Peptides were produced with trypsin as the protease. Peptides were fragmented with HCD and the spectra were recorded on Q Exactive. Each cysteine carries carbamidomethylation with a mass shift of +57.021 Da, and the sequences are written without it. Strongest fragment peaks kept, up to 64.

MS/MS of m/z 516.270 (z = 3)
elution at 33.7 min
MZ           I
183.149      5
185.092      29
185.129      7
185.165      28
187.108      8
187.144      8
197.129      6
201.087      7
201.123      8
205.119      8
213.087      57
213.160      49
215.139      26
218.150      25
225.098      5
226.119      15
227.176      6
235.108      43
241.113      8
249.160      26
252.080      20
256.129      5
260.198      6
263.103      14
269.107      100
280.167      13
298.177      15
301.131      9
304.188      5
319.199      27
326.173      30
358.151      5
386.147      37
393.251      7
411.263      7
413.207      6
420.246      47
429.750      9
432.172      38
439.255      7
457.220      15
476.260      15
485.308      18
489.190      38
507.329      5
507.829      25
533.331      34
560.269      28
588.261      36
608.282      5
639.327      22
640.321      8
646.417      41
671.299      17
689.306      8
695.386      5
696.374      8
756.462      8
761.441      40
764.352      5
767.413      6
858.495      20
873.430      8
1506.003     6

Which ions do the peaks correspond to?
| m/z | ion |
|---|---|
| 218.150 | y2 |
| 319.199 | y3 |
| 420.246 | y4 |
| 533.331 | y5 |
| 646.417 | y6 |
| 761.441 | y7 |
| 858.495 | y8 |
| 429.750 | y8^2 |
| 269.107 | b2 |
| 432.172 | b3 |
| 489.190 | b4 |
| 588.261 | b5 |
| 689.306 | b6 |
| 201.123 | y2-NH3 |
| 671.299 | b6-H2O |
| 241.113 | a2 |
| 560.269 | a5 |
| 185.092 | internal PD-CO |
| 187.144 | internal LT-CO |
| 197.129 | internal LT-H2O |
| 213.087 | internal PD |
| 215.139 | internal LT |
| 227.176 | internal LL |
| 280.167 | internal VTP-H2O |
| 298.177 | internal VTP |
| 301.131 | internal HY |
| 326.173 | internal PDL |
| 358.151 | internal HYG |
| 413.207 | internal VTPD |
| 439.255 | internal PDLL |
| 457.220 | internal HYGV |

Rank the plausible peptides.
  MHYGVTPDLLTTAK [near certain]

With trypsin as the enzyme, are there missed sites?
Count: 0.